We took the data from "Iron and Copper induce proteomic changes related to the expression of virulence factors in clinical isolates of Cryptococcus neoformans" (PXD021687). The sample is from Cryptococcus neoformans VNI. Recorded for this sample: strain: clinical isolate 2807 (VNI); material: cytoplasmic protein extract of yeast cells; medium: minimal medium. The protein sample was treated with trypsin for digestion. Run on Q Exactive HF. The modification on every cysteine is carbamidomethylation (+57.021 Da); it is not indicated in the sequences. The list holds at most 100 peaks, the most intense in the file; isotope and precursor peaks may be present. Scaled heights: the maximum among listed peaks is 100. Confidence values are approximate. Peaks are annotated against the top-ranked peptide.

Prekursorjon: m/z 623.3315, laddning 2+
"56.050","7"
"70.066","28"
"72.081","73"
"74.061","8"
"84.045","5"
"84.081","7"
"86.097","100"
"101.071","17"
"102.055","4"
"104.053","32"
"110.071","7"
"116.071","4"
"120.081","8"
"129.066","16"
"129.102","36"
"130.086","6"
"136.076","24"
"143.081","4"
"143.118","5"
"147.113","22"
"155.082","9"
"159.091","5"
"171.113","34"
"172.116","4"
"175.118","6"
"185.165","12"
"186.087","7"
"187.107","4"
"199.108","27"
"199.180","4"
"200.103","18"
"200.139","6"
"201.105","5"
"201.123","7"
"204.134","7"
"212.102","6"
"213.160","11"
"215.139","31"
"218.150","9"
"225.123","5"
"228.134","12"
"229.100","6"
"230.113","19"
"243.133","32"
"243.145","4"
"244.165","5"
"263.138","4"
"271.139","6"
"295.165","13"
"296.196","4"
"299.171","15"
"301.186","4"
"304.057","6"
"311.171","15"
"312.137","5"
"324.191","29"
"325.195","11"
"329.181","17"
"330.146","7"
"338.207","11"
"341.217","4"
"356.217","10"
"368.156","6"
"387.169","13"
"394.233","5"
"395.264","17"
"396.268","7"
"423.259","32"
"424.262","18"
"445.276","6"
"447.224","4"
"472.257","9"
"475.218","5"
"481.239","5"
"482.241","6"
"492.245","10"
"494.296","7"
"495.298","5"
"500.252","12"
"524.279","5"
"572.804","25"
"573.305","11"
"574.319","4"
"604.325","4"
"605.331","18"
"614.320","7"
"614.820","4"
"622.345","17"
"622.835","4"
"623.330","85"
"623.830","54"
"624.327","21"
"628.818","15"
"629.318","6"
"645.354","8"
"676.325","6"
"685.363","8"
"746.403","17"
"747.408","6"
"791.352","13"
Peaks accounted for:
147.11 y1
218.15 y2
445.28 y4
574.32 y5
645.35 y6
746.40 y7
524.28 y10^2
572.80 y11^2
199.11 b2
330.15 b3
387.17 b4
500.25 b5
129.10 y1-H2O
130.09 y1-NH3
200.14 y2-H2O
201.12 y2-NH3
312.14 b3-H2O
482.24 b5-H2O
74.06 a1
171.11 a2
472.26 a5
614.32 prec-H2O^2
623.33 prec^2
299.17 NLA internal
70.07 immonium P
84.05 immonium E-H2O
84.08 immonium K-NH3
86.10 immonium L/I
102.06 immonium E
104.05 immonium M
172.12 a2 13C
573.31 y11^2 13C
614.82 prec-H2O^2 13C
623.83 prec^2 13C
624.33 prec^2 13C2
747.41 y7 13C
Interpretation: TPMGITAENLAK [0.99]
Modifications: none
Backbone bonds with an ion: 10 of 11
From protein: Acetyl-CoA acyltransferase 2 (CNAG_00524, J9VLS8)
Position in protein: 172-183
Organism: Cryptococcus neoformans
Measured neutral mass: 1244.648 Da
Order not shown by the fragments: N9-L10